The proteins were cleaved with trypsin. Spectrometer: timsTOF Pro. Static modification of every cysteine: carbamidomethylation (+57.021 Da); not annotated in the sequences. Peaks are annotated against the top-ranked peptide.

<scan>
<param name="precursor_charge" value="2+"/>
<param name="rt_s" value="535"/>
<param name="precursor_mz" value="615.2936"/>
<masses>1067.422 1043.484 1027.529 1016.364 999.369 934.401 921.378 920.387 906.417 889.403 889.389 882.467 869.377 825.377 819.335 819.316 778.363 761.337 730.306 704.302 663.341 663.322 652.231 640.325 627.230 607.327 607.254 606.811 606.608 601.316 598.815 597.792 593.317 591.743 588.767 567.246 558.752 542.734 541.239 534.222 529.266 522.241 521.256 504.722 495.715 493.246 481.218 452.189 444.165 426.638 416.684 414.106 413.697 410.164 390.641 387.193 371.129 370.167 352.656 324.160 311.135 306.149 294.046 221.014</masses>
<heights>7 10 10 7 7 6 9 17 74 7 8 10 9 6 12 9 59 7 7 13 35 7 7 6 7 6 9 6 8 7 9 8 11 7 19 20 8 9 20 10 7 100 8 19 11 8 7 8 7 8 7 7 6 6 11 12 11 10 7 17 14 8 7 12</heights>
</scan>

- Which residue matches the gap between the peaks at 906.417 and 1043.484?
  The two peaks differ by 137.067; this matches histidine (H), residue mass 137.059.

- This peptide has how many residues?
  The peptide has 10 residues.

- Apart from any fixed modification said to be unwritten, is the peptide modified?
  The answer is no.

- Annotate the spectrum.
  {"y8^2": 522.241, "y7": 906.417, "y6": 778.363, "y5": 663.341, "b5": 567.246, "b3": 324.160, "y3": 387.193, "y3-17": 370.167, "y8": 1043.484, "b3-18": 306.149, "b6": 730.306, "y6-17": 761.337, "y7-17": 889.403, "b7-18": 825.377}

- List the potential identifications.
  SVHQDYLPDR (prob. 99%)

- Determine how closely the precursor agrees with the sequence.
  Expected m/z 615.2991; deviation -8.9 ppm.

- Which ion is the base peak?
  m/z: 522.241 | Ion: y8^2 | Description: the last 8 residues (HQDYLPDR), charge 2+